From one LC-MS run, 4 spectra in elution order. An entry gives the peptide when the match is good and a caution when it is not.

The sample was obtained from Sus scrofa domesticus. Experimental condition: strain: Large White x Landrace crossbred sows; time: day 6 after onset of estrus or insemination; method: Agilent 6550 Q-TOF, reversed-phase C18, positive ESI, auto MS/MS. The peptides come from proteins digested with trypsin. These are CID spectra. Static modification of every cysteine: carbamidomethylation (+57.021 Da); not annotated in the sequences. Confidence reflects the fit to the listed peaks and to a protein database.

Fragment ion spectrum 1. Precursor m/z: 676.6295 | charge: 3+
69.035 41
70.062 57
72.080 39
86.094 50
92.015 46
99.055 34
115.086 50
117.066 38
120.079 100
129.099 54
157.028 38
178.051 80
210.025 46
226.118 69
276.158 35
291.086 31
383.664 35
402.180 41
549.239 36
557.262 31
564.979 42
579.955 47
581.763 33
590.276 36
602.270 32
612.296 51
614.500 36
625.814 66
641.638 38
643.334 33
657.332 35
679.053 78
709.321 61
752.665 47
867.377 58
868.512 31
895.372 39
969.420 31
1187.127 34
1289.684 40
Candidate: EKEDDAPQFTSAGENFDK (possible, 60%); anything else (possible, 40%)
Annotated peaks: imm. F 120.079, y6 709.321, y8 867.377, imm. P 70.062, b8-H2O 895.372, y10-H2O++ 549.239

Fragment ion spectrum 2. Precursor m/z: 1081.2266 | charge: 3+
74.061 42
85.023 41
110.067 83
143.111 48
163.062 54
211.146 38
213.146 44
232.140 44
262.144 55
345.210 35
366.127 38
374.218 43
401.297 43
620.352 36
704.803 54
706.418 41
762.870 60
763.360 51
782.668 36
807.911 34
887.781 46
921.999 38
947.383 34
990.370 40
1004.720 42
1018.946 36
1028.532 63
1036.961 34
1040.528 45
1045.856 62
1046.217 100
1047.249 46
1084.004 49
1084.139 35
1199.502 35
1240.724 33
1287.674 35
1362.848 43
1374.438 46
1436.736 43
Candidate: no peptide assigned

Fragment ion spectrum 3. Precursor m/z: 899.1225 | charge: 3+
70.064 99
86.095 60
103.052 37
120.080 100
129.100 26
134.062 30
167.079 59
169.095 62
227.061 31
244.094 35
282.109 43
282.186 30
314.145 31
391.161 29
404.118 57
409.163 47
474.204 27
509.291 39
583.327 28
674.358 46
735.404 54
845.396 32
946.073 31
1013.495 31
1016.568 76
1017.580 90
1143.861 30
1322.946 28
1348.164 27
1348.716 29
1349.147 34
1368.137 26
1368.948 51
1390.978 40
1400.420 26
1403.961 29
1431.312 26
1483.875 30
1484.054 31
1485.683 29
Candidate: DQCLEAGALFQDPSFPALPSSLGFK (possible, 60%); anything else (possible, 40%)
Annotated peaks: imm. F 120.080, imm. P 70.064, y10 isotope 1017.580, y10 1016.568, imm. L/I 86.095, b3 404.118, y7 735.404, y13++ 674.358, b2 244.094, b2-NH3 227.061, int(FQD) 391.161, y1-H2O 129.100

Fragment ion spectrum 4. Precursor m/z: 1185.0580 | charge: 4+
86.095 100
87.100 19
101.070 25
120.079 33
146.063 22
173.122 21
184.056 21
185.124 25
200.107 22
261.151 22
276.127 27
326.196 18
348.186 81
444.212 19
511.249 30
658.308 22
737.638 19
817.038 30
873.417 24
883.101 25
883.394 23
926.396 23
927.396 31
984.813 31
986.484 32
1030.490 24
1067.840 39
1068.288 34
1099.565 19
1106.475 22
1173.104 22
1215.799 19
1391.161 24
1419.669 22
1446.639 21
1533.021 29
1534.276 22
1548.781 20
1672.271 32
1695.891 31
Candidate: (ac)-PEETQTQDQPMEEEEVETFAFQAEIAQLM(ox)SLIINTFYSNK (possible, 40%); (ac)-PEETQTQDQPM(ox)EEEEVETFAFQAEIAQLMSLIINTFYSNK (unlikely, 20%); anything else (possible, 40%)
The site of the modification is ambiguous.
Annotated peaks for the first candidate: imm. L/I 86.095, y3 348.186, imm. F 120.079, y8 986.484, y4 511.249, imm. Q 101.070, y7 873.417, y5 658.308, y2 261.151, y9 1099.565